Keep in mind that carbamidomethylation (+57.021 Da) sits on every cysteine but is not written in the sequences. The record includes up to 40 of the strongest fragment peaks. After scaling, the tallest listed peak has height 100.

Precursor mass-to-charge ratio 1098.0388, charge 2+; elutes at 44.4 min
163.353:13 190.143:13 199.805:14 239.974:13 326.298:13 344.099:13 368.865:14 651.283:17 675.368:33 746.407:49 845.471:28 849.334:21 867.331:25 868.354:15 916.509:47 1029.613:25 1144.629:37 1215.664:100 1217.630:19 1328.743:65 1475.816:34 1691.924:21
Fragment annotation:
675.37	y7
746.41	y8
845.47	y9
916.51	y10
1029.61	y11
1144.63	y12
1215.66	y13
1328.74	y14
1475.82	y15
867.33	b8
849.33	b8-H2O
Sequence: SGETEDTFIADLAVATGAGQ[Deamidated]IK
ID confidence: more likely than not, 80%
Alternatives: another sequence or form (less likely, 20%)
Observed mass: 2194.063 Da

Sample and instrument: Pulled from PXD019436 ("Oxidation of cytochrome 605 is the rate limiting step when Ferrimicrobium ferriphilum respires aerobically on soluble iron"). Organism(s): Ferrimicrobium acidiphilum DSM 19497. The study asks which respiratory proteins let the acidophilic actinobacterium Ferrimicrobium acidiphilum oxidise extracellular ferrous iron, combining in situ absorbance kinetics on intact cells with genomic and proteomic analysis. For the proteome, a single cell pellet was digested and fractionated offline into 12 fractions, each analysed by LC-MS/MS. Conditions of this sample: strain: DSM 19497; material: cells. Proteolysis was carried out with trypsin. Note that the data were acquired on Orbitrap Fusion with HCD fragmentation.